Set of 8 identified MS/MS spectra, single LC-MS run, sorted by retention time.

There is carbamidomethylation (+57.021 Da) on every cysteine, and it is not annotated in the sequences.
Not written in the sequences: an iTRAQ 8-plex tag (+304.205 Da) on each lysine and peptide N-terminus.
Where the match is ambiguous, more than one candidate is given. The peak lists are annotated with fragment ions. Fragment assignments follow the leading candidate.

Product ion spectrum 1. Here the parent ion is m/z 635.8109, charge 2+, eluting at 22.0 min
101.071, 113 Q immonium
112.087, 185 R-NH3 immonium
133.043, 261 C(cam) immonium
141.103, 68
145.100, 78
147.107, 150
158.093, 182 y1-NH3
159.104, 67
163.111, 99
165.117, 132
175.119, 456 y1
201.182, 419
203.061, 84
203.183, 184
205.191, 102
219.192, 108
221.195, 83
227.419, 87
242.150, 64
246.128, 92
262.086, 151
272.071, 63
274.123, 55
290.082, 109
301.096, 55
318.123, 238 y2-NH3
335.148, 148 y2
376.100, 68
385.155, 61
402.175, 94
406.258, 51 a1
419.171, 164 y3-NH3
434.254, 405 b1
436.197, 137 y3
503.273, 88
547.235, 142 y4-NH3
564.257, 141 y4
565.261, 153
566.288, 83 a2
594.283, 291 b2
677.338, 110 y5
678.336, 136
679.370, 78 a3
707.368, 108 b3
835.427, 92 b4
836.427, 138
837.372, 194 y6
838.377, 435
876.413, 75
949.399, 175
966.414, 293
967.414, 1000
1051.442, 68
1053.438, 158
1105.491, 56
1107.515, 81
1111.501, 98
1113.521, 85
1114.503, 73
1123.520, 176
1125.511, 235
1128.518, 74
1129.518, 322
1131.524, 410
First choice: ECLQTCR, 99%

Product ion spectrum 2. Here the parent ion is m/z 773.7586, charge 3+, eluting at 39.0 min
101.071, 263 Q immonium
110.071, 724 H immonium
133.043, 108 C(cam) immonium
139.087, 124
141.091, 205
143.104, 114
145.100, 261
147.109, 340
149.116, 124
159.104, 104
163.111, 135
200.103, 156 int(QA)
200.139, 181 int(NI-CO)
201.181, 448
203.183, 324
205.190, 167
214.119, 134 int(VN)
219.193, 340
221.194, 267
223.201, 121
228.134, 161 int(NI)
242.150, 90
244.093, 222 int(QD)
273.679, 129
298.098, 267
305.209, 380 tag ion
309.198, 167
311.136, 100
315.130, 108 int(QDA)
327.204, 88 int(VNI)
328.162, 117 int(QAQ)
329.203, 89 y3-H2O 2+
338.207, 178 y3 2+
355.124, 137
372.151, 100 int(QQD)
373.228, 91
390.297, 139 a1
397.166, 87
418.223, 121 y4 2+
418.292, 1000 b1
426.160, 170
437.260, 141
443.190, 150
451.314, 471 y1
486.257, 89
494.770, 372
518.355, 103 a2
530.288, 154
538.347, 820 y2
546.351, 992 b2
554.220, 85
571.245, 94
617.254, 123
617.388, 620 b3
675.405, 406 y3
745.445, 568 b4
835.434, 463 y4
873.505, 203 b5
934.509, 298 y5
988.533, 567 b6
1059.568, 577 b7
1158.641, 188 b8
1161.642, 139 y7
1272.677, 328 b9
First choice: LQAQQDAVNIVCHSK, 99%

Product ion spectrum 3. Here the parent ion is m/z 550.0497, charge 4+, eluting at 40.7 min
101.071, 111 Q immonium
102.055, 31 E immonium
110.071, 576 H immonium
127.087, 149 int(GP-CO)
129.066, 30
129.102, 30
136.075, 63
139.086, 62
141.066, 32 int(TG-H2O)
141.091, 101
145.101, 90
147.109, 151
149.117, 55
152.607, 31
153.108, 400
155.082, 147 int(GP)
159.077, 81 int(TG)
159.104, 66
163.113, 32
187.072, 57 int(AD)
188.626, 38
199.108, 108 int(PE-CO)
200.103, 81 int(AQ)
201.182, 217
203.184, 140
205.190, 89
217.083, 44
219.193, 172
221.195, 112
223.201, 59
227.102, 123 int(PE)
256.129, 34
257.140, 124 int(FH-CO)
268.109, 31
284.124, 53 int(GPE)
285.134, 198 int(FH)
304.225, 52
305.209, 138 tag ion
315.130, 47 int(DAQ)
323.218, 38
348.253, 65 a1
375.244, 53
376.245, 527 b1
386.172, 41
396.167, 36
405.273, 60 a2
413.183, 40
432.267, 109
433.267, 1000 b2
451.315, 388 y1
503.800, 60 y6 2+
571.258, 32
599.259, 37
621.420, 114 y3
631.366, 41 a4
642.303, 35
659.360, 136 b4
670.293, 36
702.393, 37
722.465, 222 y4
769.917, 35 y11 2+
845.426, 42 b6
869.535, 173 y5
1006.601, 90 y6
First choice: AGPEADAQFHFTGIK, 99%

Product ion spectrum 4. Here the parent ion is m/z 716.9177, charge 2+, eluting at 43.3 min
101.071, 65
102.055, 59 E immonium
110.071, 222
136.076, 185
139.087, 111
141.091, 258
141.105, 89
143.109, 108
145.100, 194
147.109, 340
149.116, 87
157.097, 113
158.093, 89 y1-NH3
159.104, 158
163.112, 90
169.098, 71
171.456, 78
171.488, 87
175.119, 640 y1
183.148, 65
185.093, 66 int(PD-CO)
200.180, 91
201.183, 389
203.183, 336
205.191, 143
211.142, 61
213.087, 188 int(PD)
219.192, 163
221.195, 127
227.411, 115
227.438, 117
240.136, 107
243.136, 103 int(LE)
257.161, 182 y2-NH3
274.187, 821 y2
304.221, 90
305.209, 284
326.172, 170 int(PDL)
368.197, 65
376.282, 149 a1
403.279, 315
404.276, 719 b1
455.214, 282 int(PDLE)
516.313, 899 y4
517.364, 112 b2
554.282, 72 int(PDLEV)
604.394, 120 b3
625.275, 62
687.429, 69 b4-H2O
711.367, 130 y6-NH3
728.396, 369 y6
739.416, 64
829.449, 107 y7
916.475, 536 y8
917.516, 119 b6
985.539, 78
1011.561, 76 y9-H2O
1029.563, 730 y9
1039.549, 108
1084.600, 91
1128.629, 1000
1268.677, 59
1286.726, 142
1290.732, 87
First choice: VLSTPDLEVR, 99%

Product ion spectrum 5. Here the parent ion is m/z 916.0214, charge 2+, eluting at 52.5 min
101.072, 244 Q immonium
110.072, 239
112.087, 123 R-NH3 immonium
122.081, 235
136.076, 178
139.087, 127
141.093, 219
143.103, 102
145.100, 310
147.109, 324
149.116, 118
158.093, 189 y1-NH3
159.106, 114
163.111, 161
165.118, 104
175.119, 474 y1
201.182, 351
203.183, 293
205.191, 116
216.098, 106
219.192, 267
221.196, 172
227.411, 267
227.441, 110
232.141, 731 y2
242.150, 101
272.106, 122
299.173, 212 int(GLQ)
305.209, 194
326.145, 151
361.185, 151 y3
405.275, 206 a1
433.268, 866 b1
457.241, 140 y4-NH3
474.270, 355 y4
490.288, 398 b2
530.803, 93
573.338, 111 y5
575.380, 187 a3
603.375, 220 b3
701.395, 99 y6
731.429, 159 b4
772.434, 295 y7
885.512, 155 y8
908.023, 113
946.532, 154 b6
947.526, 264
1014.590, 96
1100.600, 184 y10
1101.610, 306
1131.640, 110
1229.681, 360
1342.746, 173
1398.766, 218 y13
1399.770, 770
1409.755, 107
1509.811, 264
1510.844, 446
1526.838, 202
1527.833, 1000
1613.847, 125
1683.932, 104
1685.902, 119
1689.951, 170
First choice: QGLQSQIAQVLEGR, 99%

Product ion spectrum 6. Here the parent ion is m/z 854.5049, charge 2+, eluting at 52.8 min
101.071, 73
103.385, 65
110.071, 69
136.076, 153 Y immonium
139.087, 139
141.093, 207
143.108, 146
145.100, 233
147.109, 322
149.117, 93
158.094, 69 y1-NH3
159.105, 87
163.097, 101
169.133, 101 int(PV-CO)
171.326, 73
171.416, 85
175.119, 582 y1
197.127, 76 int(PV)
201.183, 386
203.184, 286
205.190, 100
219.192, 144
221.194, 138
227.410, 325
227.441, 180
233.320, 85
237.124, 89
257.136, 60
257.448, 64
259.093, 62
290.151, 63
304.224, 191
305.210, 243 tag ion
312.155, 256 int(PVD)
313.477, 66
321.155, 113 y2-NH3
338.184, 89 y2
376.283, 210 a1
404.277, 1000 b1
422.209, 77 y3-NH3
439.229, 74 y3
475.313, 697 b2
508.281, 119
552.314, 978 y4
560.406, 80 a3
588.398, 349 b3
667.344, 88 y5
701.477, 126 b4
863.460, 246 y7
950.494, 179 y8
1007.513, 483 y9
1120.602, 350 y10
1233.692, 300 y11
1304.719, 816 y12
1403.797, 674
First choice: VALIGSPVDLTYR, 90%

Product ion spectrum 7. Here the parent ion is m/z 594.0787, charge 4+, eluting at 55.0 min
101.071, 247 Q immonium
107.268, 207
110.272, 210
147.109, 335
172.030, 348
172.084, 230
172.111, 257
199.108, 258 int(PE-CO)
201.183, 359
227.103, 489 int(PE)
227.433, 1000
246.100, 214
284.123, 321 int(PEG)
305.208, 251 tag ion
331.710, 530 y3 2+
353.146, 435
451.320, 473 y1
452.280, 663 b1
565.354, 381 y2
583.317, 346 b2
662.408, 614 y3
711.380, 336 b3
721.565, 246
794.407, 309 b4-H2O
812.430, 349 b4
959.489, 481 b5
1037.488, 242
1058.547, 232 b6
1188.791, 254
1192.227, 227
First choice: FMQTFVLAPEGSVPNK, 99%

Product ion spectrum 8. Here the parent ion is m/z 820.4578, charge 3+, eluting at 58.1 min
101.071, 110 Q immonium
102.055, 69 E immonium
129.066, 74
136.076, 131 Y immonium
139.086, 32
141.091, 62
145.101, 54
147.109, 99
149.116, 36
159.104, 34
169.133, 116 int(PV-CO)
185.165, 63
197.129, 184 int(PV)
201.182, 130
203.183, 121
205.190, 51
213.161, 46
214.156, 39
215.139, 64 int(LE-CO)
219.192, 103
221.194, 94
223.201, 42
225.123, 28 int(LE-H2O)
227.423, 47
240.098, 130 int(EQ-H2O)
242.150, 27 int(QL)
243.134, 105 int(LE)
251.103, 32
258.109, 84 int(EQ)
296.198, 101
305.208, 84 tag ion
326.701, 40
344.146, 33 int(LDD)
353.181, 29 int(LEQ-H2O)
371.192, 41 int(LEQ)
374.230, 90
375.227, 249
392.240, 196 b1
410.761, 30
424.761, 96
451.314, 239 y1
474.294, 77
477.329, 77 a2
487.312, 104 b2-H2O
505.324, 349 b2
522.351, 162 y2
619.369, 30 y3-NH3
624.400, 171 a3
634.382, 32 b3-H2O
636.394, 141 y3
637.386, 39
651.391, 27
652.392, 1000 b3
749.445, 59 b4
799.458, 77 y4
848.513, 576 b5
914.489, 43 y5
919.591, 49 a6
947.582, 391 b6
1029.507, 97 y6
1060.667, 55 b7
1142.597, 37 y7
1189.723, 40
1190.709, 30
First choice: SLFPVVLEQLDDYNAK, 99%

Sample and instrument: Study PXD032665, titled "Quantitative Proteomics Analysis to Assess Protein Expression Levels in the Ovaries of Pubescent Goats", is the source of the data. Biological source: Capra hircus. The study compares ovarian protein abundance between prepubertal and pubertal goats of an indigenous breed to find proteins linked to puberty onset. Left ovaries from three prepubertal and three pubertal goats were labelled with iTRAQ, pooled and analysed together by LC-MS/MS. Experimental condition: strain: Anhui white goat; material: ovary; itraq mix: prepubertal and pubertal ovaries. The proteins underwent trypsin digestion. Data were collected on Q Exactive HF.